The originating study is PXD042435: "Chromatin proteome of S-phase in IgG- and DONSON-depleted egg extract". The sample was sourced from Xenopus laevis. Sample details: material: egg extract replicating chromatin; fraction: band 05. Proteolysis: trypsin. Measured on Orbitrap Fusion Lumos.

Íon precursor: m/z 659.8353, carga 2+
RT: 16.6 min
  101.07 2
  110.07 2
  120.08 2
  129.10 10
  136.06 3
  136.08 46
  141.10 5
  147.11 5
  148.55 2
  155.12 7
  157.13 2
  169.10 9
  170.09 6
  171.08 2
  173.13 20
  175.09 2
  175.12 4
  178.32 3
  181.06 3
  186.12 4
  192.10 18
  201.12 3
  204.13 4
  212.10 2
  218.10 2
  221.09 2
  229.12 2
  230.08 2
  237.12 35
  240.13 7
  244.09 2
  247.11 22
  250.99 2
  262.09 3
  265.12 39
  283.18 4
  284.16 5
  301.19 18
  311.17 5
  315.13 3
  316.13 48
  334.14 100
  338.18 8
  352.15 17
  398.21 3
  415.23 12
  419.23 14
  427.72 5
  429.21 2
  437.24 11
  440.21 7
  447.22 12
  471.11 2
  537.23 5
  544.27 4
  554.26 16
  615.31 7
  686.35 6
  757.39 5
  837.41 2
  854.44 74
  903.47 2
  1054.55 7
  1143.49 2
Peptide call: YTSIPAAAENPGK
How sure: near certain, 99%
Mass error: -0.3 ppm
Taxon: Xenopus laevis
Measured neutral mass: 1317.656 Da
Residues the ladder does not order: Y1-T2
Matched peaks: y1-H2O (129.10); immonium Y (136.08); PA-CO internal (141.10); y1 (147.11); PA internal (169.10); SI-CO internal (173.13); y2-H2O (186.12); SI internal (201.12); y2 (204.13); NP internal (212.10); a2 (237.12); PAA internal (240.13); EN internal (244.09); b2-H2O (247.11); b2 (265.12); y3-H2O (283.18); y3-NH3 (284.16); y3 (301.19); PAAA internal (311.17); AEN internal (315.13); b3-H2O (334.14); b3 (352.15); y4 (415.23); y9++ (427.72); PAAAE internal (440.21); b4-H2O (447.22); y5 (544.27); PAAAEN internal (554.26); y6 (615.31); y7 (686.35); y8 (757.39); y9-NH3 (837.41); y9 (854.44); y11 (1054.55)